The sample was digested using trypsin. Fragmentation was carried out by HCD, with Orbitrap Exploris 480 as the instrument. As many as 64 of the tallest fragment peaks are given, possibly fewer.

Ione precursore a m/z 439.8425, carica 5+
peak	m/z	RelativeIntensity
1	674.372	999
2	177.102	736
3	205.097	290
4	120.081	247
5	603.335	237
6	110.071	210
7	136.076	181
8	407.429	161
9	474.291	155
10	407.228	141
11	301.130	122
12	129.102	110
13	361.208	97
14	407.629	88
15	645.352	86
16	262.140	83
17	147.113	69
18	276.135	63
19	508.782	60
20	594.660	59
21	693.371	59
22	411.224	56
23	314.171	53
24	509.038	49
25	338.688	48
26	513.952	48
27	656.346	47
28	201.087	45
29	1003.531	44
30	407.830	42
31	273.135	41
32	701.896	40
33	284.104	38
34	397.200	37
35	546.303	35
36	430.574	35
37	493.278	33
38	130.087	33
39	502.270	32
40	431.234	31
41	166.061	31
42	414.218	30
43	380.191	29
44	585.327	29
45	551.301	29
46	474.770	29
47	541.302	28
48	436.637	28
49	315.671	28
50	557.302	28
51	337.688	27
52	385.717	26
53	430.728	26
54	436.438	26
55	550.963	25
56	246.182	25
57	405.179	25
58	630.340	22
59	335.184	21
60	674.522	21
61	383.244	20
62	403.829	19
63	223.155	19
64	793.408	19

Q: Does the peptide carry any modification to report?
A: No.

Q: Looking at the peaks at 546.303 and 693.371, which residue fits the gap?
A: The peaks are 147.068 apart, matching phenylalanine (F) with residue mass 147.068.

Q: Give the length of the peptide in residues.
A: Length: 18 residues.

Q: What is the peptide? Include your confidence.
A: YHLLEHIGTKPNVFYHVK
Reliability: 0.99
Next best: nothing close

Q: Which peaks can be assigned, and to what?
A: [(147.11, "y(1)"), (246.18, "y(2)"), (383.24, "y(3)"), (546.30, "y(4)"), (693.37, "y(5)"), (1003.53, "y(8)"), (502.27, "y(8)^2"), (335.18, "y(8)^3"), (701.90, "y(12)^2"), (513.95, "y(13)^3"), (594.66, "y(15)^3"), (407.23, "y(17)^5"), (301.13, "b(2)"), (414.22, "b(3)"), (656.35, "b(5)"), (793.41, "b(6)"), (397.20, "b(6)^2"), (645.35, "b(11)^2"), (430.57, "b(11)^3"), (129.10, "y(1)-18"), (130.09, "y(1)-17"), (273.14, "a(2)"), (436.44, "precursor-17^5"), (380.19, "int(LEH)"), (493.28, "int(HLLE)"), (110.07, "H immonium"), (120.08, "F immonium"), (136.08, "Y immonium"), (407.43, "y(17)^5 M+1"), (407.63, "y(17)^5 M+2"), (407.83, "y(17)^5 M+3"), (436.64, "precursor-17^5 M+1")]